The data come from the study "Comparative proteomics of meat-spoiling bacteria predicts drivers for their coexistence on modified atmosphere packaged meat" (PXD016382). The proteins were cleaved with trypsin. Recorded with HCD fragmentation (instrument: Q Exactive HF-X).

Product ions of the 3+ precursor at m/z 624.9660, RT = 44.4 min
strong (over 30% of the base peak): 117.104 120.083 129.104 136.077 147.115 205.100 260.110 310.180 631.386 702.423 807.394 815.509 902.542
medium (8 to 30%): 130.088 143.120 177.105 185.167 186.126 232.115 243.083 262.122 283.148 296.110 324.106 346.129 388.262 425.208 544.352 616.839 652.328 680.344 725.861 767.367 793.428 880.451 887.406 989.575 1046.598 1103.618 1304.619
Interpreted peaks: {"y1": 147.115, "y2": 310.180, "y3": 425.208, "y6": 767.367, "y7": 880.451, "y12^2": 725.861, "y13^2": 807.394, "y14^2": 887.406, "b2": 260.110, "y1-H2O": 129.104, "y1-NH3": 130.088, "a2": 232.115, "C(+57.02)Y-CO internal": 296.110, "C(+57.02)Y internal": 324.106, "imm(F)": 120.083, "imm(Y)": 136.077}
Peptide matches:
1. VC(+57.02)YFTANHIDNIDYK, 0.99
Molecular formula: C84H121N21O26S
Theoretical neutral mass: 1871.8512 Da
Mass error: +13.3 ppm
Share of listed intensity explained: 47%
Cleavages seen: 8 of 14
Source protein: Small ribosomal subunit protein bS18 (rpsR, A0AAW9K6A3)
Location: 14-28
Protein's organism: Carnobacterium maltaromaticum
Residues whose order the peaks leave open: F4-H8, D10-I12
Another precursor seems to contribute: FGGSSLASGVQLK (2+), giving b2 205.100, b3 262.122, y3 388.262, y5 544.352, y6 631.386, y7 702.423, y8 815.509, y9 902.542, y10 989.575, y11 1046.598, y12 1103.618